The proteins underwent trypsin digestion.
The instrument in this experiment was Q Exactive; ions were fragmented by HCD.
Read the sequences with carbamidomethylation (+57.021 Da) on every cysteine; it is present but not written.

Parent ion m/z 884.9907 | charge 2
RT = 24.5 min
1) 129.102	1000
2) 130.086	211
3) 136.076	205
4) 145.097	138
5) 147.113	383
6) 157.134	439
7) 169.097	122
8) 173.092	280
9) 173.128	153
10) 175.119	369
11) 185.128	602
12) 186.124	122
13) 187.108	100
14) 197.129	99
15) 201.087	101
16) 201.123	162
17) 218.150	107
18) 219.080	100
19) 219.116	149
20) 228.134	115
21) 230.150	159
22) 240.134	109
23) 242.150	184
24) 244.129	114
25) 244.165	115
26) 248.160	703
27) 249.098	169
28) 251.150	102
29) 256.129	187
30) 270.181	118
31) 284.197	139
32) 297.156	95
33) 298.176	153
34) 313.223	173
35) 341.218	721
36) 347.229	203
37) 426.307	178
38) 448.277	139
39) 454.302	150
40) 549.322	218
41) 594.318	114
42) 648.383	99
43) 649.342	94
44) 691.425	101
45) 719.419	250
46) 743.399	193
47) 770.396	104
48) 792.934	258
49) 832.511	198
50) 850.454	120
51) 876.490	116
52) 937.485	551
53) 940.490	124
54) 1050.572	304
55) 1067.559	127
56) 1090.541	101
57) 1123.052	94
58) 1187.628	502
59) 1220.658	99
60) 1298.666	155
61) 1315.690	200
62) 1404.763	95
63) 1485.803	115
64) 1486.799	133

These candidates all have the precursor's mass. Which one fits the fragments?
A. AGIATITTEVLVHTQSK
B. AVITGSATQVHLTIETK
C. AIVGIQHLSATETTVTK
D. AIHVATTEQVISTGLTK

C: AIVGIQHLSATETTVTK. Matched b and y ions per candidate: 2 for A, 5 for B, 21 for C and 6 for D.

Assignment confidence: 0.99
Annotated peaks: 129.102 = y1-H2O, 130.086 = y1-NH3, 145.097 = int(AT-CO), 147.113 = y1, 157.134 = a2, 173.092 = int(AT), 173.128 = int(LS-CO), 185.128 = b2, 201.123 = int(LS), 230.150 = y2-H2O, 242.150 = int(IQ), 248.160 = y2, 251.150 = int(HL), 270.181 = int(IVG), 284.197 = b3, 313.223 = a4, 341.218 = b4, 347.229 = y3, 426.307 = a5, 448.277 = y4, 454.302 = b5, 549.322 = y5, 594.318 = y11²⁺, 649.342 = y12-H2O²⁺, 691.425 = a7, 719.419 = b7, 743.399 = y14²⁺, 792.934 = y15²⁺, 832.511 = b8, 850.454 = y8, 937.485 = y9, 1050.572 = y10, 1187.628 = y11, 1220.658 = b12, 1298.666 = y12-NH3, 1315.690 = y12, 1485.803 = y14, 1486.799 = y14 isotope